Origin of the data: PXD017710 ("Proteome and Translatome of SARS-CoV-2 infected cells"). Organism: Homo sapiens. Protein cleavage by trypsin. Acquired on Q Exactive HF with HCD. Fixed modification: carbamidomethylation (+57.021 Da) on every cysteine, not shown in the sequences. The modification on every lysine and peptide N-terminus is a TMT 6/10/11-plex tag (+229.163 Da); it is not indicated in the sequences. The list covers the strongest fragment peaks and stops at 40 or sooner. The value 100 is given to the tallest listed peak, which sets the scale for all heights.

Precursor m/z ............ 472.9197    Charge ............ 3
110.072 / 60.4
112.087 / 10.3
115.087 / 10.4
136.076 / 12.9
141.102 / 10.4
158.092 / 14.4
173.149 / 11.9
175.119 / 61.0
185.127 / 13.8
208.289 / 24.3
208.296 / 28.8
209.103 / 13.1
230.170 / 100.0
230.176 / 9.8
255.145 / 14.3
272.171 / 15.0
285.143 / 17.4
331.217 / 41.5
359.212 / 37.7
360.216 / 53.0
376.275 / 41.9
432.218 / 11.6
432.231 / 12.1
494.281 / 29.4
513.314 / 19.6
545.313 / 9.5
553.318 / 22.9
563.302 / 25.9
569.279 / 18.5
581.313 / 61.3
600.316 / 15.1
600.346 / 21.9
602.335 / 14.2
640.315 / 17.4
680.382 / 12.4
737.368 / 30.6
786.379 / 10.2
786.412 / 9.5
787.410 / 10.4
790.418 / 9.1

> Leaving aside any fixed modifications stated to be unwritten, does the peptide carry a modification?
No modification to report.

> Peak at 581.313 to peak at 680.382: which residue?
Subtraction gives 99.069, which matches the residue mass of valine (V) (99.068).

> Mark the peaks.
[(110.072, "imm. H"), (112.087, "imm. R-NH3"), (136.076, "imm. Y"), (158.092, "y1-NH3"), (175.119, "y1"), (209.103, "int AH"), (230.170, "cleaved tag"), (285.143, "y4²⁺"), (331.217, "b1"), (432.218, "y3"), (494.281, "b2"), (553.318, "a3"), (563.302, "b3-H2O"), (569.279, "y4"), (581.313, "b3"), (640.315, "y5"), (680.382, "b4"), (737.368, "y6")]

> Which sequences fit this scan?
TYSVPAHQER, probability 0.99